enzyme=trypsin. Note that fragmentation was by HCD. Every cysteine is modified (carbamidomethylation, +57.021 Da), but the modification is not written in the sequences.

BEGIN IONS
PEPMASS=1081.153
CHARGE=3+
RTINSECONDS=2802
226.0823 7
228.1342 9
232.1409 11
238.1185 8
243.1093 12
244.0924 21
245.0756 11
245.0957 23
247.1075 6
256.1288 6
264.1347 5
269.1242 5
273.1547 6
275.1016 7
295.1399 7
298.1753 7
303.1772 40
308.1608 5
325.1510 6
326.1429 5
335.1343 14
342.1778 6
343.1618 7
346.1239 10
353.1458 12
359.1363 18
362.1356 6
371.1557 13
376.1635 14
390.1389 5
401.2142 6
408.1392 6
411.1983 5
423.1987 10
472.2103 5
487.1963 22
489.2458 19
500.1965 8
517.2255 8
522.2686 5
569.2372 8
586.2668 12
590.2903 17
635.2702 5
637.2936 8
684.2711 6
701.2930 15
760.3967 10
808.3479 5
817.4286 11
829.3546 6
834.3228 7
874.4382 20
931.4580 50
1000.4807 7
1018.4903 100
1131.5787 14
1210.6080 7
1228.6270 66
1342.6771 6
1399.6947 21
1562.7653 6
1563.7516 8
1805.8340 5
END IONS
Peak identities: 232.1409 y2+, 303.1772 y3+, 489.2458 y5+, 590.2903 y6+, 760.3967 y8+, 817.4286 y9+, 874.4382 y10+, 931.4580 y11+, 1018.4903 y12+, 1131.5787 y13+, 1228.6270 y14+, 1342.6771 y15+, 1399.6947 y16+, 1562.7653 y17+, 1805.8340 y19+, 273.1547 b2+, 517.2255 b4+, 472.2103 y5-NH3+, 1000.4807 y12-H2O+, 1210.6080 y14-H2O+, 256.1288 b2-NH3+, 371.1557 b3-NH3+, 500.1965 b4-NH3+, 834.3228 b7-NH3+, 228.1342 internal QV, 243.1093 internal NQ, 244.0924 internal DQ, 245.0756 internal DE, 245.0957 internal PM[Oxidation], 269.1242 internal GNP, 298.1753 internal PIS, 335.1343 internal YGN, 342.1778 internal NQV, 343.1618 internal QVD, 346.1239 internal TDE, 359.1363 internal NPM[Oxidation], 408.1392 internal DEY, 487.1963 internal PM[Oxidation]NQ, 586.2668 internal PM[Oxidation]NQV, 701.2930 internal PM[Oxidation]NQVD
Possible identities:
1. [Carbamyl]-KTDEYGNPM[Oxidation]NQVDQYGNPISGGGGLTGEAGR 65%
2. K[Carbamyl]TDEYGNPM[Oxidation]NQVDQYGNPISGGGGLTGEAGR 25%
The peaks do not settle the modification site.